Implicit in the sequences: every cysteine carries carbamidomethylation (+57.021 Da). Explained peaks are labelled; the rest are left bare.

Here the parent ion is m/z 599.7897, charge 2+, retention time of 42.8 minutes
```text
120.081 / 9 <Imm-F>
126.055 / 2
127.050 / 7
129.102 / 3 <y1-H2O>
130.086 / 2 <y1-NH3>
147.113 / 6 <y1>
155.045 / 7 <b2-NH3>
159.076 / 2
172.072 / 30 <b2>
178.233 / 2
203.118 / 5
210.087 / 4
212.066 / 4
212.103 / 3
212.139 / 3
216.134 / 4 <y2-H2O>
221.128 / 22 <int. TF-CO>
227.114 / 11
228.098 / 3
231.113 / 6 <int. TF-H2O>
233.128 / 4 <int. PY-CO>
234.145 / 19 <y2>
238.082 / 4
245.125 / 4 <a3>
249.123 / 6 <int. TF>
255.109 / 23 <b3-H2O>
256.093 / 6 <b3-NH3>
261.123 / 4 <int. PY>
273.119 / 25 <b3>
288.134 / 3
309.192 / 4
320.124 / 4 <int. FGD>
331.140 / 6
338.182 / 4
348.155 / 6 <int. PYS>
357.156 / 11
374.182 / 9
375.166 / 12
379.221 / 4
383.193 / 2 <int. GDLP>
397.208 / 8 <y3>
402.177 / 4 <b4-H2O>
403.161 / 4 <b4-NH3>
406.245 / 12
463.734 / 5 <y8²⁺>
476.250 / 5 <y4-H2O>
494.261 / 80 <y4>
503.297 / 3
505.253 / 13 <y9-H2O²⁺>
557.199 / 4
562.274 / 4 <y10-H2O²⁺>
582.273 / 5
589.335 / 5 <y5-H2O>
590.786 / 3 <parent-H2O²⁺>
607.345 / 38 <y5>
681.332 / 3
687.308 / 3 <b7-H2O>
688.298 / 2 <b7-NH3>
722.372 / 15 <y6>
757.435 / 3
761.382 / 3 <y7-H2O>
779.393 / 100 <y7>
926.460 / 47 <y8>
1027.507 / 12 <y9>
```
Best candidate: GNTFGDLPYSK
Match confidence: very strong
Chemical formula: C54H79N13O18
Theoretical neutral mass: 1197.5666 Da
Precursor error: -1.5 ppm
Share of listed intensity explained: 80%
Bond coverage: 9 of 10
Order not fixed by the main ion series: G1-N2

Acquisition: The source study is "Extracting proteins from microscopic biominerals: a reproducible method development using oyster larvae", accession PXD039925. Species sampled: Magallana hongkongensis. Recorded for this sample: material: larval shell; time: larva. Proteins were digested with trypsin. Instrument and fragmentation method: Orbitrap Fusion Lumos, HCD.